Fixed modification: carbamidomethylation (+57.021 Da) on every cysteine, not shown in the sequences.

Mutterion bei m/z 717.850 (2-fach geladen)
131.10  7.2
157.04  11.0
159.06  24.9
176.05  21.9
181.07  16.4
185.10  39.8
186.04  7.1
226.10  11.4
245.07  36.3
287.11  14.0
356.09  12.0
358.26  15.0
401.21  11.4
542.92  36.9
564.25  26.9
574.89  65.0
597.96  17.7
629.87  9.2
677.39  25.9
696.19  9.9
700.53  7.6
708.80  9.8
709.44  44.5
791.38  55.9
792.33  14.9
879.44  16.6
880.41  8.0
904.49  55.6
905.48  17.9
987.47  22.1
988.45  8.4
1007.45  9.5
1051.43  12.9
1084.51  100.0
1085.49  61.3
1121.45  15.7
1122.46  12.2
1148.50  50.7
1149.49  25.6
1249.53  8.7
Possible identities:
  TGQPM(ox)INLYTDR(+10), probability 99%
Molecular formula: C54[13C]6H97N13[15N]4O21S | Intensity explained: 49% | Organism: Homo sapiens
Labelled peaks:
m/z 574.89: y9++
m/z 791.38: y6
m/z 904.49: y7
m/z 1148.50: y9
m/z 185.10: y1
m/z 564.25: y4
m/z 677.39: y5
m/z 1149.49: y9 M+1
m/z 159.06: b2
m/z 905.48: y7 M+1
m/z 792.33: y6 M+1
m/z 287.11: b3
m/z 1051.43: y8
m/z 356.09: a4
m/z 401.21: y3
m/z 708.80: parent-H2O++
m/z 629.87: y10-H2O++
m/z 131.10: a2

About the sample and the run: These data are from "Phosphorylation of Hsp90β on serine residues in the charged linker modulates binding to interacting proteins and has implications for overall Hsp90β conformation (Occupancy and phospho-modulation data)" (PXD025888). Sampled organism(s): Homo sapiens. MS instrument: Orbitrap Fusion. Fragment masses are of low resolution, good to about 0.5 m/z.